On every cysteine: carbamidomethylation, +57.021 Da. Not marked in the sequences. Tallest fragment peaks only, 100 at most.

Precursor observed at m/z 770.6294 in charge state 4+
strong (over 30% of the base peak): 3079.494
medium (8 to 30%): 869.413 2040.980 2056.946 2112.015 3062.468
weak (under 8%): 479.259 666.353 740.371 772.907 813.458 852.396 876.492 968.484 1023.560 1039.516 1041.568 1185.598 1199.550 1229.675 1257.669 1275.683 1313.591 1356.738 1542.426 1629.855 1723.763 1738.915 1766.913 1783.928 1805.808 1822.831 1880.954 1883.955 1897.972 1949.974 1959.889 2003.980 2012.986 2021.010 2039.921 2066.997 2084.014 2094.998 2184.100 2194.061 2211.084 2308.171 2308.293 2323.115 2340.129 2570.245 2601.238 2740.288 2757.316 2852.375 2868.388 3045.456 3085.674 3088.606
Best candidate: EVLAD(-18.01)RPLFPHVLCHNCAVEFNFGQK
Reliability: 0.70
Also possible: E(-18.01)VLADRPLFPHVLCHNCAVEFNFGQK, 0.15; other, 0.15
Measured neutral mass: 3078.488 Da
Matched peaks for the leading candidate:
- y4+, 479.259
- b6+, 666.353
- y6+, 740.371
- y7+, 869.413
- b8+, 876.492
- y8+, 968.484
- b9+, 1023.560
- y9+, 1039.516
- y10+, 1199.550
- a11+, 1229.675
- b11+, 1257.669
- y11+, 1313.591
- b12+, 1356.738
- b14+, 1629.855
- y14+, 1723.763
- a15+, 1738.915
- b15+, 1766.913
- y15-NH3+, 1805.808
- y15+, 1822.831
- b16+, 1880.954
- y16+, 1959.889
- a17+, 2012.986
- y17-NH3+, 2039.921
- b17+, 2040.980
- y17+, 2056.946
- a18+, 2084.014
- b18-NH3+, 2094.998
- b18+, 2112.015
- b19-NH3+, 2194.061
- b19+, 2211.084
- b20-NH3+, 2323.115
- b20+, 2340.129
- y21+, 2570.245
- b22+, 2601.238
- precursor+, 3079.494

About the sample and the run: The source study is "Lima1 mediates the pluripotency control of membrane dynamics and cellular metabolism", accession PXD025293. The sample material stems from Mus musculus. Recorded for this sample: treatment: proximity-dependent biotinylation of Lima1 interactors; extract: anti-biotin antibody enrichment of biotinylated peptides. The protease used was trypsin. The instrument in this experiment was timsTOF Pro. Fragments with a clear isotope pattern were recalculated as singly charged ions.